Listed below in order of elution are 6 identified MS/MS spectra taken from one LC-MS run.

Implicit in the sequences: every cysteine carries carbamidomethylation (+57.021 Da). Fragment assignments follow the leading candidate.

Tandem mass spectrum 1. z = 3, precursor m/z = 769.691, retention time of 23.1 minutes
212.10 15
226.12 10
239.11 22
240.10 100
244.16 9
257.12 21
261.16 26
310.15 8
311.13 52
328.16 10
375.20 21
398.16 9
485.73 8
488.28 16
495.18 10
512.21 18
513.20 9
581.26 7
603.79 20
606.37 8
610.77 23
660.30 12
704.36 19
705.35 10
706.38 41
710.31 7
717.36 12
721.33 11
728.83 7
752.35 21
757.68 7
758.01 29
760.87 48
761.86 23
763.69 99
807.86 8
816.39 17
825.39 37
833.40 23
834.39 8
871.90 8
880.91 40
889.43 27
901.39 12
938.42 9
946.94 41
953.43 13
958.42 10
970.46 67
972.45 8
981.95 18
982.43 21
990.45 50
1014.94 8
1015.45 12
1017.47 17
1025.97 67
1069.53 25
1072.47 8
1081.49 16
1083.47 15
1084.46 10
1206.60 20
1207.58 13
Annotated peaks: 261.16 y2; 375.20 y3; 488.28 y4; 704.36 y6; 833.40 y7; 970.46 y8; 485.73 y8^2; 1069.53 y9; 1206.60 y10; 603.79 y10^2; 717.36 y12^2; 760.87 y13^2; 825.39 y14^2; 889.43 y15^2; 946.94 y16^2; 990.45 y17^2; 1025.97 y18^2; 257.12 b2; 328.16 b3; 953.43 y8-17; 880.91 y15-17^2; 938.42 y16-17^2; 981.95 y17-17^2; 1017.47 y18-17^2; 1081.49 y19-17^2; 239.11 b2-18; 240.10 b2-17; 310.15 b3-18; 311.13 b3-17; 398.16 b4-17; 512.21 b5-18; 513.20 b5-17; 1083.47 b10-18; 1084.46 b10-17; 610.77 b11-18^2; 660.30 b12-18^2; 728.83 b13-18^2; 901.39 b16-18^2; 958.42 b17-17^2; 1014.94 b18-18^2; 1015.45 b18-17^2; 1072.47 b19-17^2; 763.69 parent-18^3
Putative peptide: QQASDQESNLHVHESELNNK (confidence 99%)
Modified residues: none; Formula: C93H147N31O38

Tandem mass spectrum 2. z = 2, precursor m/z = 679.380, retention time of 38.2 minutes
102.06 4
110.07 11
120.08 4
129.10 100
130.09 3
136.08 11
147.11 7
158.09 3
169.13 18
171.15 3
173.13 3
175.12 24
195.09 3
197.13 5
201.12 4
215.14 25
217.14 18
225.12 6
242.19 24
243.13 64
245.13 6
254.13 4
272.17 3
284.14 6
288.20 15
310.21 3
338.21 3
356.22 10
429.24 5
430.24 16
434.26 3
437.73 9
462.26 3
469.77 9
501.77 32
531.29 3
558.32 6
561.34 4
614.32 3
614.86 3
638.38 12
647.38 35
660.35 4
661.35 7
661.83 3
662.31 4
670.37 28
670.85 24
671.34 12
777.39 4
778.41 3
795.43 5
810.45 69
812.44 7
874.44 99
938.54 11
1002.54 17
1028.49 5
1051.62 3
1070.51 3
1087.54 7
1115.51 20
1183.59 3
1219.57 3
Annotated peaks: 175.12 y1; 288.20 y2; 531.29 y4; 777.39 y6; 874.44 y7; 437.73 y7^2; 1002.54 y8; 501.77 y8^2; 558.32 y9^2; 614.86 y10^2; 243.13 b2; 356.22 b3; 158.09 y1-17; 938.54 y8-64; 469.77 y8-64^2; 1051.62 y9-64; 225.12 b2-18; 338.21 b3-18; 810.45 b7-17; 102.06 a1; 215.14 a2; 647.38 parent-64^2; 670.37 parent-18^2; 169.13 int. PV-28; 197.13 int. PV; 242.19 int. IK
Putative peptide: ELIKPVM(+15.99)NELR (confidence 99%)
Modified residues: oxidation on M7; Formula: C59H104N16O18S

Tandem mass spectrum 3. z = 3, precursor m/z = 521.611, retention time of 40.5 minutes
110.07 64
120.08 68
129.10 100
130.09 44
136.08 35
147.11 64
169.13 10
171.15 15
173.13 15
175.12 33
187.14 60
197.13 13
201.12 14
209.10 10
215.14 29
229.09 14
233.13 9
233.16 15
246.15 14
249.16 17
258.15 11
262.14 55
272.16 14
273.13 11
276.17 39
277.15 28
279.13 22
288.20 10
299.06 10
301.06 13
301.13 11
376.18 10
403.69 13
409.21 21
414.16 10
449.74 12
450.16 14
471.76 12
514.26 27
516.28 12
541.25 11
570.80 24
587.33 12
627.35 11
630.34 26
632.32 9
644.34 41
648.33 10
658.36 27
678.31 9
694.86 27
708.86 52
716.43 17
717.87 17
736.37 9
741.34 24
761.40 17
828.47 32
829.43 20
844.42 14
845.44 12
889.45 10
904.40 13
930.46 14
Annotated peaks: 147.11 y1; 627.35 b5; 449.74 b7^2; 514.26 b8^2; 570.80 b9^2; 644.34 b10^2; 708.86 b11^2; 129.10 y1-18; 130.09 y1-17; 258.15 y2-18; 120.08 immonium F
Putative peptide: LRELDRDELFEK (confidence 99%)
Modified residues: none; Formula: C68H111N19O23

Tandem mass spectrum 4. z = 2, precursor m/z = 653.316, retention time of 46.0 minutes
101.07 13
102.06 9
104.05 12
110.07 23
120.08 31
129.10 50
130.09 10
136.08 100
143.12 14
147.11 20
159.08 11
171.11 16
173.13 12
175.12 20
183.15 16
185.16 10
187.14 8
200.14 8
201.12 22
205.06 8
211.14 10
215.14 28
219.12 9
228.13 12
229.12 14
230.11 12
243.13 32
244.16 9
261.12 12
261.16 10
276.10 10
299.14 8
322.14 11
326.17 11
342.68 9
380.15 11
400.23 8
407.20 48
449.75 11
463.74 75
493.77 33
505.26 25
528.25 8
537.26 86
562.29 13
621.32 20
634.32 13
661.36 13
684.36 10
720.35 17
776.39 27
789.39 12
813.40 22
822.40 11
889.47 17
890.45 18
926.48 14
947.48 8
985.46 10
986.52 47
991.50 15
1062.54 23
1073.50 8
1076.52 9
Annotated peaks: 380.15 y3; 400.23 b4; 684.36 b6; 342.68 b6^2; 813.40 b7; 407.20 b7^2; 926.48 b8; 463.74 b8^2; 1073.50 b9; 537.26 b9^2; 528.25 b9-18^2; 621.32 parent-64^2; 102.06 immonium E; 104.05 immonium M; 110.07 immonium H; 120.08 immonium F
Putative peptide: RGSVHFELM(+15.99)VD (confidence 90%)
Modified residues: oxidation on M9; Formula: C56H88N16O18S

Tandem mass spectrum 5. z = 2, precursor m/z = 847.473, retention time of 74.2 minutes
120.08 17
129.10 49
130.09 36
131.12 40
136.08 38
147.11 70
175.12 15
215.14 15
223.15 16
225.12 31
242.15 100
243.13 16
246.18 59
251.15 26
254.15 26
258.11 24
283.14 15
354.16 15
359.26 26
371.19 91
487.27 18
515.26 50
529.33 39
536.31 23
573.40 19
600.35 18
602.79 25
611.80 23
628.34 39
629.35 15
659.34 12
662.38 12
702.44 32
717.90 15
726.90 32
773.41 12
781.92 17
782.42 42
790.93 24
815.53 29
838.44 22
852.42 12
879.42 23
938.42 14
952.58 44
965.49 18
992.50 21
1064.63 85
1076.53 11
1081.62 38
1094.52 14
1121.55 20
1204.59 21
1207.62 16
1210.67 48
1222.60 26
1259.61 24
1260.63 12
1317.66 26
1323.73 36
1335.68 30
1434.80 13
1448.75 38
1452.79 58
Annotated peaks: 147.11 y1; 246.18 y2; 359.26 y3; 573.40 y5; 702.44 y6; 815.53 y7; 952.58 y8; 1081.62 y9; 1210.67 y10; 662.38 y11^2; 1452.79 y12; 726.90 y12^2; 790.93 y13^2; 242.15 b2; 371.19 b3; 879.42 b7; 992.50 b8; 1121.55 b9; 1222.60 b10; 611.80 b10^2; 1335.68 b11; 1448.75 b12; 129.10 y1-18; 130.09 y1-17; 717.90 y12-18^2; 781.92 y13-18^2; 782.42 y13-17^2; 225.12 b2-17; 354.16 b3-17; 1204.59 b10-18; 602.79 b10-18^2; 1317.66 b11-18; 659.34 b11-18^2; 215.14 int. TL; 223.15 int. HI-28; 251.15 int. HI; 258.11 int. QE
Putative peptide: IQELEEHIETLLVK (confidence 99%)
Modified residues: none; Formula: C76H128N18O25

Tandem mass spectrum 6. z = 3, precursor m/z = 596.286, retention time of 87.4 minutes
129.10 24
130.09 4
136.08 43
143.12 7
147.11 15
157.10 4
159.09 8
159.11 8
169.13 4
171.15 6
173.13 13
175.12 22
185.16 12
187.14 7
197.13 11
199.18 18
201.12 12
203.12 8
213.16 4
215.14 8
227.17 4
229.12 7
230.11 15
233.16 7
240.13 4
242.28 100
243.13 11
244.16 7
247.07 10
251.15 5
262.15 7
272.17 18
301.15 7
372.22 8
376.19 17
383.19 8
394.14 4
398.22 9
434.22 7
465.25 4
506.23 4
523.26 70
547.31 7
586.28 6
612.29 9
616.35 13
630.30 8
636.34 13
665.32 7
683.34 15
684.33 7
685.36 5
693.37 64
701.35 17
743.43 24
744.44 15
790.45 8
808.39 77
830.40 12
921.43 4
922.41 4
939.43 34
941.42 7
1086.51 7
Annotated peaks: 175.12 y1; 262.15 y2; 376.19 y3; 523.26 y4; 636.34 y5; 693.37 y6; 808.39 y7; 939.43 y8; 1086.51 y9; 230.11 b2; 301.15 b3; 630.30 b6; 701.35 b7; 506.23 y4-17; 921.43 y8-18; 922.41 y8-17; 612.29 b6-18; 683.34 b7-18; 830.40 b8-18; 173.13 int. SL-28; 201.12 int. SL; 215.14 int. LE-28; 243.13 int. LE; 247.07 int. MD; 394.14 int. FMD
Putative peptide: TQASLEAFMDGLFNSR (confidence 99%)
Modified residues: none; Formula: C77H119N21O26S

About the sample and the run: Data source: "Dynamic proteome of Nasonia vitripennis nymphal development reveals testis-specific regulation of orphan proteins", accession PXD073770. Taxonomy: Nasonia vitripennis. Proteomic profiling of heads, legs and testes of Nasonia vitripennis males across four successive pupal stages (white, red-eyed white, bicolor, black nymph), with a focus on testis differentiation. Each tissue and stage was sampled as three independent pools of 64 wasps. The sample was digested using trypsin. MS used: Q Exactive HF.